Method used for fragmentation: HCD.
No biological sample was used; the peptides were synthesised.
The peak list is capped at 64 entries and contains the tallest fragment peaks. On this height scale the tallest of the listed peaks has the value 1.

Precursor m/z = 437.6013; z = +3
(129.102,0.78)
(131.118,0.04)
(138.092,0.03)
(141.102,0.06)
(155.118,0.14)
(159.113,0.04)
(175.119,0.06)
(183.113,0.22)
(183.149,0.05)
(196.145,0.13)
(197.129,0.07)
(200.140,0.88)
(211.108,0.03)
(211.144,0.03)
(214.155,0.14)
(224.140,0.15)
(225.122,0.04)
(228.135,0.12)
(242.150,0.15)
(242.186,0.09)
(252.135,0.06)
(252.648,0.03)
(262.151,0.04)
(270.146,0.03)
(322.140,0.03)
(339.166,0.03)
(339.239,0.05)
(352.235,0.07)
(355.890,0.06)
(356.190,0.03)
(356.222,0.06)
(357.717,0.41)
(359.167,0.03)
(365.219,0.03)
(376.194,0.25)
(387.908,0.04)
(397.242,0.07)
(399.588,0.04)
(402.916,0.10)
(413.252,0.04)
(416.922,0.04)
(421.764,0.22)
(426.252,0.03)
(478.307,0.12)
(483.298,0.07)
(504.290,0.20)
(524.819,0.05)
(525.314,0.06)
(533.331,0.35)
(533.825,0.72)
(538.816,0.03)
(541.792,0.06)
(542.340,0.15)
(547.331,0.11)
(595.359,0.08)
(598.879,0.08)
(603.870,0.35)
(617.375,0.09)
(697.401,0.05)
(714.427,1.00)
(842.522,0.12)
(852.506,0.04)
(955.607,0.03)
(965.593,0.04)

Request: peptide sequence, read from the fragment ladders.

The neutral mass calculated from the precursor m/z 437.6013 and charge 3+ is 1309.782 Da.

y series, read from the C-terminus, beginning at water plus a proton (19.018):
y1 175.119: +156.101 = R
y2 262.151: +87.032 = S
y3 376.194: +114.043 = N
y4 504.290: +128.096 = K
y5 617.375: +113.085 = L/I
y6 714.427: +97.052 = P
y7 842.522: +128.095 = K
y8 955.607: +113.085 = L/I
The whole peptide (MH+) lies 355.18 above the last y ion, matching a gap of unknown composition

b series read N-terminus first; origin at a proton (1.007):
b2 228.135: +227.128 = perhaps A + R, or L/I + N, or Q + V (order unknown)
b3 356.190: +128.055 = Q

These singly charged ions give only part of the sequence: (227.128 Da)QLKPLKNSR. Any L could be I.

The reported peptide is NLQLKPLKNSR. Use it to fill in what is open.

NL weighs 227.127, for the gap of 227.128.
Peptide mass: 1309.783 Da (calculated).

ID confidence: secure, 99%
Identified fragments: 175.119 is y1 | 183.149 is int(PL-CO) | 200.140 is a2 | 211.108 is b2-NH3 | 211.144 is int(PL) | 214.155 is int(LQ-CO) | 228.135 is b2 | 242.150 is int(LQ) | 242.186 is int(LK) | 252.648 is y4^2 | 262.151 is y2 | 339.166 is b3-NH3 | 339.239 is int(LKP) | 356.190 is b3 | 357.717 is y6^2 | 359.167 is y3-NH3 | 376.194 is y3 | 399.588 is y10^3 | 413.252 is y7-NH3^2 | 421.764 is y7^2 | 478.307 is y8^2 | 504.290 is y4 | 533.331 is y9-H2O^2 | 533.825 is y9-NH3^2 | 542.340 is y9^2 | 598.879 is y10^2 | 617.375 is y5 | 697.401 is y6-NH3 | 714.427 is y6 | 842.522 is y7 | 955.607 is y8